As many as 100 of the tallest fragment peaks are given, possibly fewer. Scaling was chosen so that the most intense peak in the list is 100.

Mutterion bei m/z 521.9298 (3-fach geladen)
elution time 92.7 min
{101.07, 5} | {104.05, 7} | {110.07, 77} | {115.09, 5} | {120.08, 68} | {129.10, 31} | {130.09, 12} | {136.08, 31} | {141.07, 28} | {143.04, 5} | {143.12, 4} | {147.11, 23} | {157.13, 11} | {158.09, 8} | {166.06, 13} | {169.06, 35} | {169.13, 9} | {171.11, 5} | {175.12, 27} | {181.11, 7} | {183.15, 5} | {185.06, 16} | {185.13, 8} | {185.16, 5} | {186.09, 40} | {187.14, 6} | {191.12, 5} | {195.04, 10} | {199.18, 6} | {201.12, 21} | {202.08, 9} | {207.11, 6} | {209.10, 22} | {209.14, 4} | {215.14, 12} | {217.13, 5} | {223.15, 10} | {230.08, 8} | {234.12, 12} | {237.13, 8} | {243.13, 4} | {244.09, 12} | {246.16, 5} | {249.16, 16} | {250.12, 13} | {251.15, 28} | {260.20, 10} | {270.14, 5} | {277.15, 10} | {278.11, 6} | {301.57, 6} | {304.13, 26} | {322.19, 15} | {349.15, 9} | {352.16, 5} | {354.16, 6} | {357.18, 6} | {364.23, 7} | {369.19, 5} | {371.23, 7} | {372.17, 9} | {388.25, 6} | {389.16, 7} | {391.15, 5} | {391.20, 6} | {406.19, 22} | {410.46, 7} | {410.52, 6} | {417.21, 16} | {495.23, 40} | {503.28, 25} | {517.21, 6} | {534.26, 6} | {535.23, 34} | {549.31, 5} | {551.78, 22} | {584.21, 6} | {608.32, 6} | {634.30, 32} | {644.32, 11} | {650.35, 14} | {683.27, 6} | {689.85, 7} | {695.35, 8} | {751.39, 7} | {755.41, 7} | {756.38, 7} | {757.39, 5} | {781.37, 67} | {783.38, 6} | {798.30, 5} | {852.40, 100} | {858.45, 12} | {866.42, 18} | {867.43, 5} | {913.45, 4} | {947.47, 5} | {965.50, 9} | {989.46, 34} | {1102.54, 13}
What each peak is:
110.07  imm H
120.08  imm F
136.08  imm Y
158.09  a2+
169.06  b2-NH3+
175.12  y1+
181.11  internal-HA-CO
186.09  b2+
209.10  internal-HA
223.15  internal-LH-CO
246.16  y2+
249.16  internal-YL-CO
250.12  internal-NY-CO
251.15  internal-LH
277.15  internal-YL
278.11  internal-NY
322.19  internal-LHA
349.15  b3+
364.23  internal-LLH
389.16  y3-NH3+
406.19  y3+
495.23  y8++
517.21  y4-H2O+
535.23  y4+
551.78  y9++
608.32  y10++
634.30  y5+
689.85  y11++
695.35  b6-NH3+
781.37  y6+
852.40  y7+
913.45  b8-NH3+
989.46  y8+
1102.54  y9+
Rank 1: ANYLLHAFVEC[+57.0215]AR
How sure: 99%
PTMs: carbamidomethylation on C11
Chemical formula: C70H106N20O19S
Precursor mass error: +0.8 ppm
Explained intensity: 58%
Bonds covered: 11 of 12
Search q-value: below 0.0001
Stretches of unproven order: A1-N2

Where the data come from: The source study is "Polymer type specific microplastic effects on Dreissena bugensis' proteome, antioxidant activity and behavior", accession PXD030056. The material is from Dreissena rostriformis bugensis. Sample details: material: digestive gland. Protease for the digest: trypsin. Acquisition was done on Q Exactive HF-X.